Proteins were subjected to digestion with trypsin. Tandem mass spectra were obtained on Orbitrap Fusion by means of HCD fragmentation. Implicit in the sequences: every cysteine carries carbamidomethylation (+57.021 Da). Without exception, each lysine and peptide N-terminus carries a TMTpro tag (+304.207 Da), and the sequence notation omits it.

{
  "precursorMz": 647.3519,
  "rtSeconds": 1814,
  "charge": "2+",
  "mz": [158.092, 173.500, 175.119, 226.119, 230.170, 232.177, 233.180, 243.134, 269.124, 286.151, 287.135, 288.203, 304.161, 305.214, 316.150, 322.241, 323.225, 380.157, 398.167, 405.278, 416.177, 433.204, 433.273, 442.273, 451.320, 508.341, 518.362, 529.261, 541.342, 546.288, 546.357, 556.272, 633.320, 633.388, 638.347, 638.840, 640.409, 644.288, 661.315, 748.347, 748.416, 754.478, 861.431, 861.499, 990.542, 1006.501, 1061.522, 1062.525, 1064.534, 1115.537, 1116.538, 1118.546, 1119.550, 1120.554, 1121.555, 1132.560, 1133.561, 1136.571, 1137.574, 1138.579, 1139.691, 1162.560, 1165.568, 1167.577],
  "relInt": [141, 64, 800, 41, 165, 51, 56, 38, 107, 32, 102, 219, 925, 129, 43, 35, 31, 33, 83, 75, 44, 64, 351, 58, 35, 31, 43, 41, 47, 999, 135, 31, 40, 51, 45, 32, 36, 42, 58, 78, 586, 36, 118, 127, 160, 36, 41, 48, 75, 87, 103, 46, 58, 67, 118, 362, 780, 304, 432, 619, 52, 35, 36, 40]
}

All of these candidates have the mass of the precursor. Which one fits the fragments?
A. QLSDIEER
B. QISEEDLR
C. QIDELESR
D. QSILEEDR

Option A, QLSDIEER. Matching b and y ions: 13 for A, 9 for B, 6 for C and 5 for D.

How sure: 99%
Ion assignments: 546.288 -> y(4), 304.161 -> y(2), 175.119 -> y(1), 748.416 -> b(4), 433.273 -> b(1), 990.542 -> b(6), 158.092 -> y(1)-NH3, 546.357 -> b(2), 305.214 -> intact tag, 861.499 -> b(5), 861.431 -> y(7), 287.135 -> y(2)-NH3, 748.347 -> y(6), 405.278 -> a(1), 433.204 -> y(3), 661.315 -> y(5), 633.388 -> b(3), 638.347 -> precursor-H2O++, 416.177 -> y(3)-NH3, 316.150 -> internal LSD, 518.362 -> a(2), 644.288 -> y(5)-NH3, 529.261 -> y(4)-NH3, 243.134 -> internal IE, 638.840 -> precursor-NH3++, 286.151 -> y(2)-H2O